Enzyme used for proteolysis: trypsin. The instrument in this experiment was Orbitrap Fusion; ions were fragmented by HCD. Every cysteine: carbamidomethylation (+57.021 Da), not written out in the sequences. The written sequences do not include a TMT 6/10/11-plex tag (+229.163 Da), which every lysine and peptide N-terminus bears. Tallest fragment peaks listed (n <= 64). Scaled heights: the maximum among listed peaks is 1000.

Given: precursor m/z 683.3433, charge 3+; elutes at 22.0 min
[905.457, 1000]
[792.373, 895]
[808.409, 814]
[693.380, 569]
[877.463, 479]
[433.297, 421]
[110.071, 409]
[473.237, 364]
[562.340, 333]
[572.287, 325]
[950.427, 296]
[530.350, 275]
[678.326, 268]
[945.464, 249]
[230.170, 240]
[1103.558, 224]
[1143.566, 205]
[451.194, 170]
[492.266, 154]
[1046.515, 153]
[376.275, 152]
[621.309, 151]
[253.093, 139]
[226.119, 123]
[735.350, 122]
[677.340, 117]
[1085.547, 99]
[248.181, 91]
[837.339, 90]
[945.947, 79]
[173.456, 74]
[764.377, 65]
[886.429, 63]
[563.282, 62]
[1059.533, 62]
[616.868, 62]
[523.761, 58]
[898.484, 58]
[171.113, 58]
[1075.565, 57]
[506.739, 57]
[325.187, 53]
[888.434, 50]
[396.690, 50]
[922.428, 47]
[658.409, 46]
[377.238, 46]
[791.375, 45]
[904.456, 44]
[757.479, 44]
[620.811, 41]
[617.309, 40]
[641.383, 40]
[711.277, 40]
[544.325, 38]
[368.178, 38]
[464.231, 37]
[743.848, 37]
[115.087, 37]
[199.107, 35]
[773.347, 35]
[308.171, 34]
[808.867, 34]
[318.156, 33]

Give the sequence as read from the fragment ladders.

A neutral mass of 2047.008 Da follows from the precursor at m/z 683.3433 with charge 3+.

y fragments, read from the C-terminus, starting with one water and one proton (19.018):
y1 376.275: +357.257 = K(+229.16)
y2 433.297: +57.022 = G
y3 562.340: +129.043 = E
y4 693.380: +131.040 = M
y5 808.409: +115.029 = D
y6 945.464: +137.055 = H
y7 1046.515: +101.051 = T
y8 1143.566: +97.051 = P
Taking the last y ion from MH+ leaves 904.45 = an open gap

With a proton (1.007) as the starting point, the b ladder from the N-terminus reads:
b1 377.238: +376.231 = F with the terminal +229.16
b2 492.266: +115.028 = D
b3 621.309: +129.043 = E
b4 735.350: +114.041 = N
b5 792.373: +57.023 = G
b6 905.457: +113.084 = L/I
b8 1103.558: +198.101 = a gap that could be P + T

FDENGLPTHDMEGK is the matched peptide, and its calculated mass is 2047.009 Da. Caveat: nothing in these steps tells L from I.

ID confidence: 0.99
Interpreted peaks: 110.071 [immonium H], 171.113 [internal GL], 199.107 [internal PT], 230.170 [tag ion], 253.093 [internal HD], 376.275 [y1], 377.238 [b1], 433.297 [y2], 451.194 [internal PTHD], 464.231 [y6-H2O²⁺], 473.237 [y6²⁺], 492.266 [b2], 523.761 [y7²⁺], 544.325 [y3-H2O], 562.340 [y3], 563.282 [y8-H2O²⁺], 572.287 [y8²⁺], 620.811 [b9²⁺], 621.309 [b3], 677.340 [p-H2O³⁺], 678.326 [b10²⁺], 693.380 [y4], 711.277 [internal PTHDME], 735.350 [b4], 743.848 [b11²⁺], 764.377 [a5], 791.375 [y5-NH3], 792.373 [b5], 808.409 [y5], 877.463 [a6], 888.434 [b6-NH3], 905.457 [b6], 945.464 [y6], 1046.515 [y7], 1075.565 [a8], 1085.547 [b8-H2O], 1103.558 [b8], 1143.566 [y8]